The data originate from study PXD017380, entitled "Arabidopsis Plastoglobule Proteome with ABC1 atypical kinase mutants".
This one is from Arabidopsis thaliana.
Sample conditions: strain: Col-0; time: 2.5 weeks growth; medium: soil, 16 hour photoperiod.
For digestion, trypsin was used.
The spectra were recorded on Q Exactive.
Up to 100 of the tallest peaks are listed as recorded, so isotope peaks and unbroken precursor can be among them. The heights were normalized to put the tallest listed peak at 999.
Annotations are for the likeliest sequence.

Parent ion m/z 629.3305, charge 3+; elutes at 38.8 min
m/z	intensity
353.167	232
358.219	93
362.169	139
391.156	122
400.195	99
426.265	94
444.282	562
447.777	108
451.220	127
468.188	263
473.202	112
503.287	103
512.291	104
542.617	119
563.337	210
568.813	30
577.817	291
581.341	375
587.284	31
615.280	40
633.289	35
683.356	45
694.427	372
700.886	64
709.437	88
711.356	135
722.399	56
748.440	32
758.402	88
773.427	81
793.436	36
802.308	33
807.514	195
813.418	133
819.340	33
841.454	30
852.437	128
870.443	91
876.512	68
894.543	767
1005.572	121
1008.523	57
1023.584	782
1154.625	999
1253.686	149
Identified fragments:
- y10, 1154.625
- y9, 1023.584
- y8, 894.543
- y4, 444.282
- y5, 581.341
- y6, 694.427
- y10++, 577.817
- y5-H2O, 563.337
- y7, 807.514
- y11, 1253.686
- internal DFV, 362.169
- y14-H2O++, 813.418
- y9-H2O, 1005.572
- y8++, 447.777
- y9++, 512.291
- y9-H2O++, 503.287
- b15++, 870.443
- y13++, 758.402
- y12++, 700.886
- b5-H2O, 615.280
- b5, 633.289
- y10-H2O++, 568.813
Proposed peptides: {"ELQDFVMESIIHPTVK": "99%"}
Elemental formula: C85H136N20O26S; Theoretical neutral mass: 1884.9655 Da; Mass error: +2.2 ppm; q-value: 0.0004; Measured neutral mass: 1884.970 Da